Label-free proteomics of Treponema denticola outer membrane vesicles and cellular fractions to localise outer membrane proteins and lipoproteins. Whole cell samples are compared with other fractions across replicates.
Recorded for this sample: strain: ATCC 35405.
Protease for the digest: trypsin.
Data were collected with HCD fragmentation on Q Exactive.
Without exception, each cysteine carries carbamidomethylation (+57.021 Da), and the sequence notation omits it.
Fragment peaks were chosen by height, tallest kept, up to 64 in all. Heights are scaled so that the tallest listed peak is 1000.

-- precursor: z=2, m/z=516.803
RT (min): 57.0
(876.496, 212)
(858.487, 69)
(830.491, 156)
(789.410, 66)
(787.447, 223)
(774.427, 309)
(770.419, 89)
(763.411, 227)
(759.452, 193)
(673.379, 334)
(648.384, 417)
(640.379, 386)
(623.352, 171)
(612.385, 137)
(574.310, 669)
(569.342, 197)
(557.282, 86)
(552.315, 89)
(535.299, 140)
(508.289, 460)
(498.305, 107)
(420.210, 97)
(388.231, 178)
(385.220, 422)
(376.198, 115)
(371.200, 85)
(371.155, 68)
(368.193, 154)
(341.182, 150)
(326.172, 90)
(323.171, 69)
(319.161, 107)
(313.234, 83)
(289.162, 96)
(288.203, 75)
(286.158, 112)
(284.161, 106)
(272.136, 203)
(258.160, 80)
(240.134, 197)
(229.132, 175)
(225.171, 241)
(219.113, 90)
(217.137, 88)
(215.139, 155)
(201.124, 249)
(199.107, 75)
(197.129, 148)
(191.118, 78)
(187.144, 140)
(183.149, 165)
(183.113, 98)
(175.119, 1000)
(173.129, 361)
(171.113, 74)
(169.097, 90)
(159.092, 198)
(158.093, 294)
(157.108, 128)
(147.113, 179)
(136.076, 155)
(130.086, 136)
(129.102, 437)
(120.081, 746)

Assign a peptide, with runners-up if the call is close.
RLDIAAFAR
Probability: 99%
Runners-up: none in contention

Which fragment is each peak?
[(175.119, "y1"), (120.081, "immonium F"), (508.289, "precursor-NH3++"), (385.220, "b3"), (648.384, "y6"), (640.379, "b6"), (158.093, "y1-NH3"), (763.411, "y7"), (787.447, "b7"), (876.496, "y8"), (569.342, "b5"), (759.452, "a7"), (229.132, "y2-NH3"), (623.352, "b6-NH3"), (830.491, "a8"), (368.193, "b3-NH3"), (535.299, "y5"), (612.385, "a6"), (157.108, "y1-H2O"), (376.198, "y3-NH3"), (498.305, "b4"), (219.113, "internal AF"), (770.419, "b7-NH3"), (552.315, "b5-NH3"), (191.118, "internal AF-CO"), (858.487, "b8")]

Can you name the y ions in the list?
y1, y5, y6, y7 and y8.

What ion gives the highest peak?
At m/z 175.119 the ion is y1, which denotes the last residue (R), charge 1+.

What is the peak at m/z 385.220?
m/z 385.220 is identified as b3, representing the first 3 residues (RLD), charge 1+.

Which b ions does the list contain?
b3, b4, b5, b6, b7 and b8.